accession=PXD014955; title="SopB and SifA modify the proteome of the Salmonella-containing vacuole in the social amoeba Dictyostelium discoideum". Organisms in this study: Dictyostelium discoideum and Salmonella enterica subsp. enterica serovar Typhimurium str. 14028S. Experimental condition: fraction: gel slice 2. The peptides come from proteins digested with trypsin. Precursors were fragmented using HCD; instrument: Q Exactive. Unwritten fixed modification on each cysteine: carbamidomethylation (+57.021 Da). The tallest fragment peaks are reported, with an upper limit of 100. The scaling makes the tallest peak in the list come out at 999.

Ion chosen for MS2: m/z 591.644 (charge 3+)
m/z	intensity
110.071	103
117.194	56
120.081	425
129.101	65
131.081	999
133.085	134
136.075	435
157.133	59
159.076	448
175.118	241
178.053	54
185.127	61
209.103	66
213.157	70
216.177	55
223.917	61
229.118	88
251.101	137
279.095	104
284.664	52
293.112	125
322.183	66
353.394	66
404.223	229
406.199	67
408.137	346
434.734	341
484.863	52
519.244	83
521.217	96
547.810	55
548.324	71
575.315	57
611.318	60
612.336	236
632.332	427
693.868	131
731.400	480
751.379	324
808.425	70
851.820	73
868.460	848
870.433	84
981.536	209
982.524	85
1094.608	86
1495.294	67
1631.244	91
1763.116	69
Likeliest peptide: SALDYEIIHVLDQTR (high)
Modifications: none
Chemical formula: C78H125N21O26
Explained intensity: 77%
Backbone bonds with an ion: 12 of 14
From protein: Protein pirA (pirA, Q6UK63)
Protein's organism: Dictyostelium discoideum
Residues the ladder does not order: S1-A2, Q13-T14
Annotated peaks: y1+ 175.118; y3+ 404.223; y4+ 519.244; y5+ 632.332; y6+ 731.400; y7+ 868.460; y7++ 434.734; y8+ 981.536; y9++ 547.810; y10++ 612.336; y11++ 693.868; y12++ 751.379; b2+ 159.076; a2+ 131.081; internal AL-CO 157.133; internal AL 185.127; internal VL 213.157; internal LD 229.118; internal DY-CO 251.101; internal DY 279.095; internal YE 293.112; internal DYE 408.137; internal LDYE 521.217; imm H 110.071; imm Y 136.075